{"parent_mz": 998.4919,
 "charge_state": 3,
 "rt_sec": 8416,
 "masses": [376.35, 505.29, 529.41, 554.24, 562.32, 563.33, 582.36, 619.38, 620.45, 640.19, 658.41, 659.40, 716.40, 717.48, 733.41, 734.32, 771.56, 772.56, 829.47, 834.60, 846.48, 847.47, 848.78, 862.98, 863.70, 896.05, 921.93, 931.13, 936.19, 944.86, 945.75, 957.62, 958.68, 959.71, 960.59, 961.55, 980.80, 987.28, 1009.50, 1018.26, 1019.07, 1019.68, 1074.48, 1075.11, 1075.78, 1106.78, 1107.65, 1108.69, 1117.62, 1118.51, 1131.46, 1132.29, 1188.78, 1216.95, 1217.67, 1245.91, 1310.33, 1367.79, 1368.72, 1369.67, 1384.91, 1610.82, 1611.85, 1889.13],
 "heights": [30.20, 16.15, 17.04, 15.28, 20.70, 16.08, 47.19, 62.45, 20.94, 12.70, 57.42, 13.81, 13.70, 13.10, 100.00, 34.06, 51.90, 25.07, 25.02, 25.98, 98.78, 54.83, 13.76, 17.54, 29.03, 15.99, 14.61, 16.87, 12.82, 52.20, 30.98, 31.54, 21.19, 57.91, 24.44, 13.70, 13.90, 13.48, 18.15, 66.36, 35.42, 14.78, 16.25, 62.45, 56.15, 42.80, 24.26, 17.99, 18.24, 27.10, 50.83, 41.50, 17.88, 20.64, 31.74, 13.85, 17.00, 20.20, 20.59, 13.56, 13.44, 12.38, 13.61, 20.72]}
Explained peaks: 376.35 [y_1]; 505.29 [y_2]; 529.41 [b_3]; 562.32 [y_3]; 619.38 [y_4]; 620.45 [y_4 isotope]; 658.41 [b_4]; 659.40 [b_4 isotope]; 716.40 [y_5-NH3]; 733.41 [y_5]; 734.32 [y_5 isotope]; 771.56 [b_5]; 772.56 [b_5 isotope]; 829.47 [y_6-NH3]; 834.60 [b_13++]; 846.48 [y_6]; 847.47 [y_6 isotope]; 862.98 [b_14++]; 944.86 [b_15++]; 957.62 [b_7]; 958.68 [b_7 isotope]; 959.71 [y_7]; 960.59 [y_7 isotope]; 1018.26 [b_16++]; 1074.48 [b_17++ or y_17-H2O++]; 1106.78 [y_8]; 1107.65 [y_8 isotope]; 1117.62 [b_8]; 1131.46 [b_18++]; 1216.95 [b_20++]; 1367.79 [b_10]; 1368.72 [b_10 isotope]; 1610.82 [b_12]; 1611.85 [b_12 isotope]
Possible identities: {"(tmt)-DLAELGEC(cam)SYDQGGYFIINGGEK(tmt)": 0.99}
Formula: C126[13C]8H203N29[15N]2O44S; Precursor mass error: +0.3 ppm; Explained intensity: 63%; From protein: DNA-directed RNA polymerase subunit beta (PAPYR_7509, A0ABQ8UHD9); Location: 172-194; Organism: Paratrimastix pyriformis; Order not fixed by the main ion series: D1-A3, G6-E7, S9-Y10, D11-Q12

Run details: Sample species: Paratrimastix pyriformis. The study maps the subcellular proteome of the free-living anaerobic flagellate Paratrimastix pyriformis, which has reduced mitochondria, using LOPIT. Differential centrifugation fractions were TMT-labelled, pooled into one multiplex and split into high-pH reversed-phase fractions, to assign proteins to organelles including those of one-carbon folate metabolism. The sample: material: cells; tmt channels: differential centrifugation subcellular fractions (LOPIT). The digestion used trypsin. Mass spectrometer Orbitrap Fusion, fragmentation CID. Fragment m/z values are accurate only to about 0.5.